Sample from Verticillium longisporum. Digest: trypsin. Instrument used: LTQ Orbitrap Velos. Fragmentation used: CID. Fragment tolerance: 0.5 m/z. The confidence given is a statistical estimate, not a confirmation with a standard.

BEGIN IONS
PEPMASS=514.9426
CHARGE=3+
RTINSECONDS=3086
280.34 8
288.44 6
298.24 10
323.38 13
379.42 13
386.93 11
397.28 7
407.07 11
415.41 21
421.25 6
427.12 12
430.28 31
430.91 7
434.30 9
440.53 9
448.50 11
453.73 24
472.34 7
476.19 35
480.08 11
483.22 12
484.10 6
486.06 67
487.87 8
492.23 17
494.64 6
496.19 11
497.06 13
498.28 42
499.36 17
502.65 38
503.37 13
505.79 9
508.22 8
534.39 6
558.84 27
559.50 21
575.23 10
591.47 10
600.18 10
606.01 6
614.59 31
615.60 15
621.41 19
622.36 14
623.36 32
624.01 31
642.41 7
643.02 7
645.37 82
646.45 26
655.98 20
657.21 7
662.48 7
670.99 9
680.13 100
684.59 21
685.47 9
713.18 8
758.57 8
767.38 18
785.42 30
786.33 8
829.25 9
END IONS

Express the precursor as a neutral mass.
It comes to 1541.806 Da, via (m/z − 1.00728) × 3.

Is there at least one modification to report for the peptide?
Nope.

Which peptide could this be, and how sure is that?
SPLEAADTLFTHIK
How sure: 99%
Alternatives: -

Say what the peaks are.
397.28 is y3, 645.37 is y5, 323.38 is y5(2+), 758.57 is y6, 430.28 is y7(2+), 487.87 is y8(2+), 558.84 is y10(2+), 623.36 is y11(2+), 680.13 is y12(2+), 486.06 is y13(3+), 298.24 is b3, 785.42 is b8, 642.41 is b12(2+), 421.25 is y7-H2O(2+), 767.38 is b8-H2O, 498.28 is y4 or b5, 646.45 is y5 iso1, 786.33 is b8 iso1

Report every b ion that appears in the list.
b3, b8 and b12.

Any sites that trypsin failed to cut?
There are none.

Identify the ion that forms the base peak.
m/z 680.13 is y12(2+): the last 12 residues (LEAADTLFTHIK), charge 2+.

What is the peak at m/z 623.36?
mz=623.36; ion=y11(2+); description=the last 11 residues (EAADTLFTHIK), charge 2+